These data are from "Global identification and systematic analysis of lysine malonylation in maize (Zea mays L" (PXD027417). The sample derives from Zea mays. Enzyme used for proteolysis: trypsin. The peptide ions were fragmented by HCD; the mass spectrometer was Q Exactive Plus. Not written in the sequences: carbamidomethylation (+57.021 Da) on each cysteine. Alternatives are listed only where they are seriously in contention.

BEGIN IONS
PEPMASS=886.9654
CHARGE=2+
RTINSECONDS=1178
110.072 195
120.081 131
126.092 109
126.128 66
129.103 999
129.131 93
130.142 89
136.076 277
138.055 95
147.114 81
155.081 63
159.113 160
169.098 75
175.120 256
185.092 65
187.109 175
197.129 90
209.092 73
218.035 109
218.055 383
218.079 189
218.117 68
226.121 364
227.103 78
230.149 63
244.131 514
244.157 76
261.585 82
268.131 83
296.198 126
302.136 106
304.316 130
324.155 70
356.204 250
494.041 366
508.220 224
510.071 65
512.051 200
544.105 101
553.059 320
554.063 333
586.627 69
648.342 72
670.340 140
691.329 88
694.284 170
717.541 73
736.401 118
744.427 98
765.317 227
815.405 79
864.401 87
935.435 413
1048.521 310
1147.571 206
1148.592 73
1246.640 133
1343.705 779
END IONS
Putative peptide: SVDKPVVIGLAADSGCGK (0.99)
Chemical formula: C75H129N21O26S
Monoisotopic mass: 1771.9138 Da
Intensity explained: 42%
Cleavages seen: 11 of 17
Measured neutral mass: 1771.916 Da
Cleavage: one end was not made by the enzyme
Annotated peaks: {"147.114": "y(1)", "508.220": "y(5)", "694.284": "y(7)", "765.317": "y(8)", "935.435": "y(10)", "1048.521": "y(11)", "1147.571": "y(12)", "1246.640": "y(13)", "1343.705": "y(14)", "736.401": "y(15)^2", "187.109": "b(2)", "302.136": "b(3)", "129.103": "y(1)-H2O", "169.098": "b(2)-H2O", "159.113": "a(2)", "296.198": "int PVV", "1148.592": "y(12)+i"}